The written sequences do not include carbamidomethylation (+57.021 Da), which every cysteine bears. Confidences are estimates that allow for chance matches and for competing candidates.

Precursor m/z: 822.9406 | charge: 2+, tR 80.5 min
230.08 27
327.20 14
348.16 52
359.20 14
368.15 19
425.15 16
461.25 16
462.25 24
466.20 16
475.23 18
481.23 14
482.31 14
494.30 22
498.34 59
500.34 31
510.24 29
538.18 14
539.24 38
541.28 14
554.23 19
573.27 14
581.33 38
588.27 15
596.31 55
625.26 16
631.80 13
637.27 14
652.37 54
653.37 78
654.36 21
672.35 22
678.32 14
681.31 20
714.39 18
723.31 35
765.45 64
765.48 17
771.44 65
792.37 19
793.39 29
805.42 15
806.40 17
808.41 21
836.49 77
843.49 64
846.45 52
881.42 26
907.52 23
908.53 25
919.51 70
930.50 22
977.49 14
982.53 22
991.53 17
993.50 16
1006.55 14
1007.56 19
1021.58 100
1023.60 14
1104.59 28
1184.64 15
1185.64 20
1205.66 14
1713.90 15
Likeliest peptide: LSM[+15.9949]LYNAAIASTFVK (0.99)
Mods: oxidation on M3; Formula: C75H121N17O22S; Calculated mass: 1643.8593 Da; Share of listed intensity explained: 31%; Protein: Dolichyl pyrophosphate Glc1Man9GlcNAc2 alpha-1,3-glucosyltransferase (alg8, Q10479); Precursor neutral mass: 1643.867 Da
Peak labels: 494.30 (y4), 581.33 (y5), 652.37 (y6), 765.45 (y7), 836.49 (y8), 907.52 (y9), 1021.58 (y10), 1184.64 (y11), 348.16 (b3), 461.25 (b4), 993.50 (b9), 792.37 (b7-NH3), 327.20 (int AAIA), 908.53 (y9 M+1), 1185.64 (y11 M+1)

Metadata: Species sampled: Schizosaccharomyces pombe 927. Recorded for this sample: material: mitochondria; extract: anti-cMyc immunoprecipitate. The peptides come from proteins digested with trypsin. The spectra were recorded on timsTOF Pro.